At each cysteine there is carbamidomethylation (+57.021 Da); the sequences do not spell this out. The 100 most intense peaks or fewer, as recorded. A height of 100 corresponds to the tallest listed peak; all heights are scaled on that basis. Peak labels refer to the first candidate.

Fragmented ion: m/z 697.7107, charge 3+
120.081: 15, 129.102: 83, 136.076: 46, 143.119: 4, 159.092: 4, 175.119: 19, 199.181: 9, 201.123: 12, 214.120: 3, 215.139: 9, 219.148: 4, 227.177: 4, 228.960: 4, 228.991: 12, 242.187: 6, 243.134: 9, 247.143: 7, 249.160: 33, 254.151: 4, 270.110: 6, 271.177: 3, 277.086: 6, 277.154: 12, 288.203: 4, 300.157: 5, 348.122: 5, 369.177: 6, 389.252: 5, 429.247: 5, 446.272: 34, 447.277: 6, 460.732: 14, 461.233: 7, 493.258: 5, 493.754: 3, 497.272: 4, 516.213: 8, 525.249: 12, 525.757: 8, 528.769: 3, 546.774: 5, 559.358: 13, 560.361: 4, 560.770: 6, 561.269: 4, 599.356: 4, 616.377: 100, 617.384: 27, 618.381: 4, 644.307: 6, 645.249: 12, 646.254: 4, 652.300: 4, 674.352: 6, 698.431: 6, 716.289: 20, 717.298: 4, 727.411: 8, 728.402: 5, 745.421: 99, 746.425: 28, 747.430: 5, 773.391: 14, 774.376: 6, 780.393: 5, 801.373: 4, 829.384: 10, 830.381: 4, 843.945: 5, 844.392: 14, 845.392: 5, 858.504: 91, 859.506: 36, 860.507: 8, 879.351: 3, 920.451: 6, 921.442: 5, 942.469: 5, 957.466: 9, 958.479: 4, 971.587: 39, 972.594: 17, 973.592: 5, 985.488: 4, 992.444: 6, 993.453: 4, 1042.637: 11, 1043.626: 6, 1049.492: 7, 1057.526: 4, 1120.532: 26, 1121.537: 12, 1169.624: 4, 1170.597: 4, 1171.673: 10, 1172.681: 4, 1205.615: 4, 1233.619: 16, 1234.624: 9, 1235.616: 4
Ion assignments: none
Ranking: no peptide assigned
Neutral mass: 2090.110 Da

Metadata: Sample details: organism: Metallosphaera javensis; material: whole cells; treatment: none (host monoculture). The digestion used trypsin. Fragment spectra were generated by HCD and measured on Orbitrap Exploris 480.